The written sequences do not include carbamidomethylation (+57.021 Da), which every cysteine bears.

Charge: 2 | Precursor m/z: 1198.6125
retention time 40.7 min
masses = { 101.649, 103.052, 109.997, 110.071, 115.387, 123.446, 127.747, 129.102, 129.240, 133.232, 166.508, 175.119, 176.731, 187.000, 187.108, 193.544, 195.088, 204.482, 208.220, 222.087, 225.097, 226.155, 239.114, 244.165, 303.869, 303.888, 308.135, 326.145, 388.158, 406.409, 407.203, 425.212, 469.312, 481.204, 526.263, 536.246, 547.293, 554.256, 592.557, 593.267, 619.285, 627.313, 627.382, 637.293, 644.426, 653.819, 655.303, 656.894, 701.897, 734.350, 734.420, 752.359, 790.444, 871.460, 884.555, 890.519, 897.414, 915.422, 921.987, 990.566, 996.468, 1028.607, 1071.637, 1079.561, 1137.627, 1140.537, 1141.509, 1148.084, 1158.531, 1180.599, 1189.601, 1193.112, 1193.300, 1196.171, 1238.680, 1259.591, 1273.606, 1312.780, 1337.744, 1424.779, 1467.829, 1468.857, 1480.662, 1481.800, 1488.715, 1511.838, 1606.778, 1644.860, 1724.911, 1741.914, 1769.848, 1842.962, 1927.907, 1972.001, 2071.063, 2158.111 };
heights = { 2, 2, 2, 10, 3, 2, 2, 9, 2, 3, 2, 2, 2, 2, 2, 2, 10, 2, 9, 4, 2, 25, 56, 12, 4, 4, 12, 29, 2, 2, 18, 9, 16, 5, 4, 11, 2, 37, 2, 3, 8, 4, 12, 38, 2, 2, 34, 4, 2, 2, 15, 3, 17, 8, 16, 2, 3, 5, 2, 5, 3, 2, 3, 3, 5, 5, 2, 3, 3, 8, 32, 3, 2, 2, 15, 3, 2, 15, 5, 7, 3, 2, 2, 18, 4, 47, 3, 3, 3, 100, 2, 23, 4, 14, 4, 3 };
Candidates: {"THSVETPYGSVTFTVYGTPKPK": "high, 99%"}
PTMs: none
Formula: C110H166N26O34
Precursor error: +1.9 ppm
Explained intensity: 73%
Backbone bonds with an ion: 17 of 21
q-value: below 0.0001
From protein: Protein NDRG2 (NDRG2, Q9UN36)
Neutral mass: 2395.210 Da
Peaks accounted for: 110.071 (imm H), 129.102 (y(1)-H2O), 187.108 (internal SV), 225.097 (internal HS), 226.155 (y(2)-H2O), 239.114 (b(2)), 244.165 (y(2)), 308.135 (b(3)-H2O), 326.145 (b(3)), 407.203 (b(4)-H2O), 425.212 (b(4)), 469.312 (y(4)), 526.263 (a(5)), 536.246 (b(5)-H2O), 554.256 (b(5)), 627.313 (a(6)), 627.382 (y(6)), 637.293 (b(6)-H2O), 655.303 (b(6)), 734.350 (b(7)-H2O), 752.359 (b(7)), 790.444 (y(7)), 871.460 (y(16)++), 897.414 (b(8)-H2O), 915.422 (b(8)), 921.987 (y(17)++), 990.566 (y(9)), 1079.561 (y(20)++), 1137.627 (y(10)), 1140.537 (b(11)-H2O), 1148.084 (y(21)++), 1158.531 (b(11)), 1189.601 (p-H2O++), 1238.680 (y(11)), 1259.591 (b(12)), 1337.744 (y(12)), 1424.779 (y(13)), 1481.800 (y(14)), 1606.778 (b(15)), 1644.860 (y(15)), 1741.914 (y(16)), 1769.848 (b(16)), 1842.962 (y(17)), 1927.907 (b(18)), 1972.001 (y(18)), 2071.063 (y(19)), 2158.111 (y(20))

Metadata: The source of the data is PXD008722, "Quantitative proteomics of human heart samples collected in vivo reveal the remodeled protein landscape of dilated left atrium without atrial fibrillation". The sample under study is from Homo sapiens. The sample: material: right atrium biopsy; clinical group: mitral valve regurgitation; fraction: 5. Digest: trypsin. Instrument: Q Exactive (fragmentation by HCD).